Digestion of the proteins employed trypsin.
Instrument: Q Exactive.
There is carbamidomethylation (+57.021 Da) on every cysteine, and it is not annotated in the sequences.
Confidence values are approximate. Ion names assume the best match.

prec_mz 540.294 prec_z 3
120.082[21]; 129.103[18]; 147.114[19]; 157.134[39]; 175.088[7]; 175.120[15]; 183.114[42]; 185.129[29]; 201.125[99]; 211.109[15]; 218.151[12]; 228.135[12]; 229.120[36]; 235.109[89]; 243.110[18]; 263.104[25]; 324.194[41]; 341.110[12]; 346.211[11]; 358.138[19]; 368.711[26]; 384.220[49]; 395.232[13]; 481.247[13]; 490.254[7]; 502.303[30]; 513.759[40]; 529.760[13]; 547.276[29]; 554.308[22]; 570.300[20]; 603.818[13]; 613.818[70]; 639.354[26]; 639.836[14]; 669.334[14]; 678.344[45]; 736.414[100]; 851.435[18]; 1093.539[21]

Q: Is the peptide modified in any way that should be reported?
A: No, none.

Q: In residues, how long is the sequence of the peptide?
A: 15 residues in total.

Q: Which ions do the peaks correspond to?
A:
  147.114 y1 +K
  218.151 y2 +A
  346.211 y3 +Q
  502.303 y5 +GV
  639.354 y6 +H
  736.414 y7 +P
  368.711 y7²⁺
  851.435 y8 +D
  490.254 y9²⁺ +Q
  1093.539 y10 +N
  547.276 y10²⁺
  603.818 y11²⁺ +I
  229.120 b2 +EV
  129.103 y1-H2O
  481.247 y9-H2O²⁺
  211.109 b2-H2O
  324.194 b3-H2O
  395.232 b4-H2O
  201.125 a2
  157.134 int(IA-CO)
  185.129 int(IA)
  228.135 int(IN)
  243.110 int(NQ)
  358.138 int(NQD)

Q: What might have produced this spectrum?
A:
1. EVIAINQDPHGVQAK | high, 99%

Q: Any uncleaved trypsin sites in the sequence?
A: None present.

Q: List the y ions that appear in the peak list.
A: y1, y2, y3, y5, y6, y7, y8, y9, y10 and y11.

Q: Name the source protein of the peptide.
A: Alpha-galactosidase 1 (AGAL1, Q9FT97), residues 310 to 324; number of other genes with the same peptide: 1.